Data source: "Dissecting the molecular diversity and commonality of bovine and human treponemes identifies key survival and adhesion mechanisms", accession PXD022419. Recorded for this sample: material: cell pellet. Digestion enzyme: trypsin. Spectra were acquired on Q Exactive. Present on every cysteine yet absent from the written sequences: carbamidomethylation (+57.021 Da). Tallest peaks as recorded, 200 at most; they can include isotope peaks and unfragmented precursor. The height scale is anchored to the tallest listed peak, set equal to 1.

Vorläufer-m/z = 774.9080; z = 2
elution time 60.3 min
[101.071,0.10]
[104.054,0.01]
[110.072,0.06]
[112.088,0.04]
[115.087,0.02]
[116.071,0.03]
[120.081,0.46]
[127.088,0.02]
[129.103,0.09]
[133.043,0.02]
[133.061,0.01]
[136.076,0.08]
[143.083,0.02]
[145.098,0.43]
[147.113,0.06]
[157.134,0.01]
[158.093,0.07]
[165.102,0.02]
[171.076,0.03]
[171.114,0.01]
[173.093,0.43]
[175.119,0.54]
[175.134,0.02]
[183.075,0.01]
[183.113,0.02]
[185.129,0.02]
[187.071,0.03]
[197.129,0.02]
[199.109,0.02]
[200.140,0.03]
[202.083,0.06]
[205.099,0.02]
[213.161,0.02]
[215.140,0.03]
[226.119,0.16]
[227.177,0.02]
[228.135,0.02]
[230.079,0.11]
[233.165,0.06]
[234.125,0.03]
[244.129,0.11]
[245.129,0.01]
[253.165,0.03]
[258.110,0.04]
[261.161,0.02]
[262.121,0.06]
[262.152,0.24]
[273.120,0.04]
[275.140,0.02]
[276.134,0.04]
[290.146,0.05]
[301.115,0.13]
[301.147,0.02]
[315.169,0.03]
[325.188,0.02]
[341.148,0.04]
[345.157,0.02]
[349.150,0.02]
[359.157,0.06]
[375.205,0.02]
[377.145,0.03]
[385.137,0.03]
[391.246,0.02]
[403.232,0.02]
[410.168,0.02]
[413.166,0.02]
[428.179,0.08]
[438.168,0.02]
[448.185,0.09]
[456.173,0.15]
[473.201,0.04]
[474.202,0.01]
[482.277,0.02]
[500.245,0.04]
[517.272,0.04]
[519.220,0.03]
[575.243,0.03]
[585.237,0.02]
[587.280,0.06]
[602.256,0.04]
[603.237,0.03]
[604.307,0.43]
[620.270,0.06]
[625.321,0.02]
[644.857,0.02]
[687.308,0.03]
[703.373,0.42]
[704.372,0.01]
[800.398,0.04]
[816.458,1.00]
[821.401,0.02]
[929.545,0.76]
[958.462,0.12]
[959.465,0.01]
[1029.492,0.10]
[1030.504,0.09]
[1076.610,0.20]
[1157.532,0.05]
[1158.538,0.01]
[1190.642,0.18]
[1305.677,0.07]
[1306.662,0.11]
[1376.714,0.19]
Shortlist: {"TAADNFILVSNLDR": "99%"}
Mods: none; Molecular formula: C67H109N19O23; Theoretical neutral mass: 1547.7944 Da; Mass error: +4.6 ppm; Bonds covered: 12 of 13; Protein: dihydropteroate synthase (folP-B, A0A0B7GYE8); Neutral mass: 1547.801 Da; Order taken from the database: T1-A2
Assigned peaks: 112.088 (imm R-17) | 115.087 (internal AA-28) | 120.081 (imm F) | 143.083 (internal AA) | 145.098 (a2) | 158.093 (y1-17) | 173.093 (b2) | 175.119 (y1) | 187.071 (internal AD) | 200.140 (internal NL-28) | 202.083 (internal SN) | 213.161 (internal LV) | 226.119 (b3-18) | 227.177 (internal IL) | 228.135 (internal NL) | 230.079 (internal DN) | 233.165 (internal FI-28) | 234.125 (internal NF-28) | 244.129 (b3) | 258.110 (internal AAD) | 261.161 (internal FI) | 262.121 (internal NF) | 273.120 (y2-17) | 290.146 (y2) | 301.115 (internal ADN) | 315.169 (internal SNL) | 341.148 (b4-18) | 359.157 (b4) | 375.205 (internal NFI) | 377.145 (internal DNF) | 403.232 (y3) | 448.185 (internal ADNF) | 456.173 (b5-17) | 473.201 (b5) | 474.202 (b5 isotope) | 500.245 (y4-17) | 517.272 (y4) | 587.280 (y5-17) | 602.256 (b6-18) | 603.237 (b6-17) | 604.307 (y5) | 620.270 (b6) | 703.373 (y6) | 704.372 (y6 isotope) | 816.458 (y7) | 929.545 (y8) | 1076.610 (y9) | 1190.642 (y10) | 1305.677 (y11) | 1376.714 (y12)